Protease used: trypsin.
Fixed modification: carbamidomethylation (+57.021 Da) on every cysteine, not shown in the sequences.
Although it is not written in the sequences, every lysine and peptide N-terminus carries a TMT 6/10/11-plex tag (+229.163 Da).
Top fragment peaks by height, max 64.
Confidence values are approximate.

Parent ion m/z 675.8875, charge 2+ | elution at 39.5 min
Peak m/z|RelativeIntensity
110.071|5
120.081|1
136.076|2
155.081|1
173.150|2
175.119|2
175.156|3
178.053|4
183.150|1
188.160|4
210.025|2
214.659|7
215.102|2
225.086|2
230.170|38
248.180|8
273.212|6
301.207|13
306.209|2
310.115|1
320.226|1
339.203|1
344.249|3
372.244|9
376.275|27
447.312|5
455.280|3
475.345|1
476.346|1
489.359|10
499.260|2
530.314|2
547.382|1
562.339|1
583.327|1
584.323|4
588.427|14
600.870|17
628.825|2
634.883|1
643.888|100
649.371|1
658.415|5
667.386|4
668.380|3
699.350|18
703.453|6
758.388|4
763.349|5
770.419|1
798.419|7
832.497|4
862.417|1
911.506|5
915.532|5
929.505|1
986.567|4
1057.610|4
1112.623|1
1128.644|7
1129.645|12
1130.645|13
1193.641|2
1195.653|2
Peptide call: AAM[+15.9949]EDVLK - 99%
Modifications: oxidation on M3
Formula: C53[13C]8H105N11[15N]2O18S
Precursor error: -1.9 ppm
Bonds covered: 7 of 7
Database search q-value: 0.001
Precursor neutral mass: 1349.760 Da
Order not shown by the fragments: none
Annotation: 376.275 -> y1+ | 489.359 -> y2+ | 588.427 -> y3+ | 703.453 -> y4+ | 832.497 -> y5+ | 301.207 -> b1+ | 372.244 -> b2+ | 763.349 -> b5+ | 862.417 -> b6+ | 915.532 -> y6-CH4SO+ | 986.567 -> y7-CH4SO+ | 455.280 -> b3-CH4SO+ | 584.323 -> b4-CH4SO+ | 699.350 -> b5-CH4SO+ | 798.419 -> b6-CH4SO+ | 911.506 -> b7-CH4SO+ | 273.212 -> a1+ | 344.249 -> a2+ | 643.888 -> precursor-CH4SO++ | 230.170 -> tag ion